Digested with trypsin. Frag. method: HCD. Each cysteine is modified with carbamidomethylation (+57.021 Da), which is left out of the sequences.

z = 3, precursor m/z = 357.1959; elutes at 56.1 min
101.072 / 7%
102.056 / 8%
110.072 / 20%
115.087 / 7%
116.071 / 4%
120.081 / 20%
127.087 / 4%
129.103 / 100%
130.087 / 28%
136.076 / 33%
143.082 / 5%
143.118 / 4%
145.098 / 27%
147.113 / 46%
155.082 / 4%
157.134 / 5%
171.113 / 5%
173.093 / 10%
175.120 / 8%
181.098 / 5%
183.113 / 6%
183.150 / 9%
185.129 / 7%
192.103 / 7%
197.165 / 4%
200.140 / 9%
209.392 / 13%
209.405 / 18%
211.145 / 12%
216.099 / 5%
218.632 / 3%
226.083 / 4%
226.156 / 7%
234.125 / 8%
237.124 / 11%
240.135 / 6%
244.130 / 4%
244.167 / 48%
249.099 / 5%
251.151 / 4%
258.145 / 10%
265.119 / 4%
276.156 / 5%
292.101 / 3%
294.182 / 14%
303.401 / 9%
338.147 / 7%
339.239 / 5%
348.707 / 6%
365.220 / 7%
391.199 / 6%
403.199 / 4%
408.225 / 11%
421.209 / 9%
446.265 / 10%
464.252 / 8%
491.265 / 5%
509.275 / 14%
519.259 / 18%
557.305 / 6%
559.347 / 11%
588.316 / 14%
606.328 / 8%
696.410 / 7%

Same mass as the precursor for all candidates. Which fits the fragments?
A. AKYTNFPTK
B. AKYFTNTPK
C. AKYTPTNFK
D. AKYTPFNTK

Answer: C
Matching b and y ions: 4 for A, 3 for B, 7 for C and 5 for D.

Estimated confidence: 0.99
Ion assignments:
| m/z | ion |
|---|---|
| 129.103 | y1-H2O |
| 147.113 | y1 |
| 136.076 | imm. Y |
| 130.087 | y1-NH3 |
| 120.081 | imm. F |
| 509.275 | y4 |
| 588.316 | y5-H2O |
| 294.182 | y2 |
| 408.225 | y3 |
| 200.140 | b2 |
| 606.328 | y5 |
| 464.252 | b4 |
| 183.113 | b2-NH3 |
| 391.199 | y3-NH3 |
| 491.265 | y4-H2O |